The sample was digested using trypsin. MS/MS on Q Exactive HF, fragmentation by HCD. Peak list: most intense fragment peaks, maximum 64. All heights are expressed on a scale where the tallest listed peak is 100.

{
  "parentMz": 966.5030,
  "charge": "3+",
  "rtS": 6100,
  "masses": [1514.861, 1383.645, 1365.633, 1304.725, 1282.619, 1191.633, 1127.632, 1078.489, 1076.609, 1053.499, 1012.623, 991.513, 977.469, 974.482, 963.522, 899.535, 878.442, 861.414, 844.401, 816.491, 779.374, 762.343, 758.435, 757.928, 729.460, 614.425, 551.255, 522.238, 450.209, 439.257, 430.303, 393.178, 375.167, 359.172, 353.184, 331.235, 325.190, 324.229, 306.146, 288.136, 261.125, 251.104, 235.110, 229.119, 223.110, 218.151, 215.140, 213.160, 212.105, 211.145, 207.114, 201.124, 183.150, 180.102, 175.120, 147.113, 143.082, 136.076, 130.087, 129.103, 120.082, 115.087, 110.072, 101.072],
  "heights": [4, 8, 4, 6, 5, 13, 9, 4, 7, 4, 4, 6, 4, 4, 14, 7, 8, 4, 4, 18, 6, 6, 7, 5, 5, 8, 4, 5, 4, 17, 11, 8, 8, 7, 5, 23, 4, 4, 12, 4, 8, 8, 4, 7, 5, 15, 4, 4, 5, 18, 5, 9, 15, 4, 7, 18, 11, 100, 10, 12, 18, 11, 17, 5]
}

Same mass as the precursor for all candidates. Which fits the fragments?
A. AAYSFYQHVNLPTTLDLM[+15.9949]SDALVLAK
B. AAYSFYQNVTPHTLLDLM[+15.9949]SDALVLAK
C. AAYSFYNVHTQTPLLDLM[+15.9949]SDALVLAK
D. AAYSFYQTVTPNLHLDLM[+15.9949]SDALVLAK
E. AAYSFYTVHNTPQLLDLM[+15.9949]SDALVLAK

Candidate C, AAYSFYNVHTQTPLLDLM[+15.9949]SDALVLAK.

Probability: 99%
Fragment annotation:
y1: 147.113
y2: 218.151
y3: 331.235
y4: 430.303
y6: 614.425
y7: 729.460
y8: 816.491
y9: 963.522
y10: 1076.609
y11: 1191.633
y12: 1304.725
y14: 1514.861
y14++: 757.928
b2: 143.082
b3: 306.146
b4: 393.178
b12: 1383.645
y1-H2O: 129.103
y1-NH3: 130.087
y2-NH3: 201.124
y11-CH4SO: 1127.632
b3-H2O: 288.136
b4-H2O: 375.167
b5-H2O: 522.238
b12-H2O: 1365.633
a2: 115.087
PL-CO internal: 183.150
AY-CO internal: 207.114
PL internal: 211.145
LV internal: 213.160
YS-CO internal: 223.110
LD internal: 229.119
AY internal: 235.110
YS internal: 251.104
LM[+15.9949] internal: 261.125
PLL internal: 324.229
PLLD internal: 439.257
Imm-Q: 101.072
Imm-H: 110.072
Imm-F: 120.082
Imm-Y: 136.076
y14++ isotope: 758.435